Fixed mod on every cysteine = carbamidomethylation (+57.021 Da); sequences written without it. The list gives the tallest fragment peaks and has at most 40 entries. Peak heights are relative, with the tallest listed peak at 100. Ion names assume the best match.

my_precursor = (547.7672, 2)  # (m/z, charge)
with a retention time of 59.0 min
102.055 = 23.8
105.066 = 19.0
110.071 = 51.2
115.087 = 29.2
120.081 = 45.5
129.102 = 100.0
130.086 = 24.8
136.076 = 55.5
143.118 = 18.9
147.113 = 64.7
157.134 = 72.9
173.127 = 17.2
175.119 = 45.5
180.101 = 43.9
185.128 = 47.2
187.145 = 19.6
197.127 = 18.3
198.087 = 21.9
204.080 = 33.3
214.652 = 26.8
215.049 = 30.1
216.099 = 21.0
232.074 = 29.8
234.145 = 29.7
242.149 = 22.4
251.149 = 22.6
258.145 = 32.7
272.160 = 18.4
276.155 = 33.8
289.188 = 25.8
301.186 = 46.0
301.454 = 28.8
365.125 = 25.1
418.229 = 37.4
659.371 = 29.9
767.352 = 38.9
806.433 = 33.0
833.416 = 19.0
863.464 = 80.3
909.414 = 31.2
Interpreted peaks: y1 +K = 147.113; y3 +AA = 289.188; y4 +E = 418.229; y6 +IQ = 659.371; y7 +F = 806.433; y8 +G = 863.464; b2 +AC = 232.074; y1-H2O = 129.102; y1-NH3 = 130.086; y3-NH3 = 272.160; a2 = 204.080; CGF internal = 365.125; immonium E = 102.055; immonium F = 120.081
Best hit: ACGFIQEAAK
Probability correct: 0.99
Theoretical neutral mass: 1093.5226 Da
Precursor error: -2.5 ppm
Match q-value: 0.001
Observed mass: 1093.520 Da
Order not fixed by the main ion series: A1-C2, I5-Q6

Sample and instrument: Source species: Sus scrofa domesticus. Peptides were produced with trypsin as the protease. The measurements used Q Exactive HF as the mass spectrometer and HCD for fragmentation.